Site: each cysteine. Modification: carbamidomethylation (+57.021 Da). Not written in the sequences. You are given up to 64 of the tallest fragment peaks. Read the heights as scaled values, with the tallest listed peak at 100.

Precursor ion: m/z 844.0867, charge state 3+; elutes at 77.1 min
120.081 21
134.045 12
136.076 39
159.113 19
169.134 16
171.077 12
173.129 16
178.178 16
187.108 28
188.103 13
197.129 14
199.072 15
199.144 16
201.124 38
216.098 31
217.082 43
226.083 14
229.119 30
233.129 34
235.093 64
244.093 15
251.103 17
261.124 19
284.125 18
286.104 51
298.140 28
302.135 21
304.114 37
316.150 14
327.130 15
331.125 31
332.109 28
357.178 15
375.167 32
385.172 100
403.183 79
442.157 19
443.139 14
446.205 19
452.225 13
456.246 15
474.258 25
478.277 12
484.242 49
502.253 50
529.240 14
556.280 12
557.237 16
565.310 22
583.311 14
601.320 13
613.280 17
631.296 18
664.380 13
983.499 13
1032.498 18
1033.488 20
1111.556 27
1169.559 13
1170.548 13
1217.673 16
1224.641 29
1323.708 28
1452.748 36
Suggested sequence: VSDTVVEPYNATLSVHQLVENTD (prob. 90%)
Mods: none
Calculated mass: 2529.2235 Da
Error: +5.8 ppm
Precursor neutral mass: 2529.238 Da
Cleavage: one end was not made by the enzyme
Residues the ladder does not order: V1-S2, E7-N21
Assigned peaks: [(134.045, "y1"), (136.076, "immonium Y"), (159.113, "a2"), (187.108, "b2"), (217.082, "y2-H2O"), (235.093, "y2"), (284.125, "b3-H2O"), (286.104, "int. SDT-H2O"), (298.140, "int. DTV-H2O"), (302.135, "b3"), (304.114, "int. SDT"), (316.150, "int. DTV"), (331.125, "y3-H2O"), (332.109, "y3-NH3"), (375.167, "int. PYN"), (385.172, "b4-H2O"), (403.183, "b4"), (446.205, "int. PYNA"), (452.225, "int. SVHQ"), (456.246, "int. LVEN"), (474.258, "a5"), (478.277, "int. VHQL"), (484.242, "b5-H2O"), (502.253, "b5"), (583.311, "b6-H2O"), (601.320, "b6")]

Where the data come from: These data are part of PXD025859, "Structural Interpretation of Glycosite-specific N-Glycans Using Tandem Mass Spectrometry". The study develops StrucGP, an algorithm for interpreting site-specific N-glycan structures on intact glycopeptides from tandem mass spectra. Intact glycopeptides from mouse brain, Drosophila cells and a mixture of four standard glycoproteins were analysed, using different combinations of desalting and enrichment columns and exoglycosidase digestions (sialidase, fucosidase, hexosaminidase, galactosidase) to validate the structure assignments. Conditions of this sample: organism: Mus musculus; material: brain; treatment: sialidase. Proteins were subjected to digestion with trypsin. The mass spectrometer used was Orbitrap Fusion Lumos, with HCD as the fragmentation method.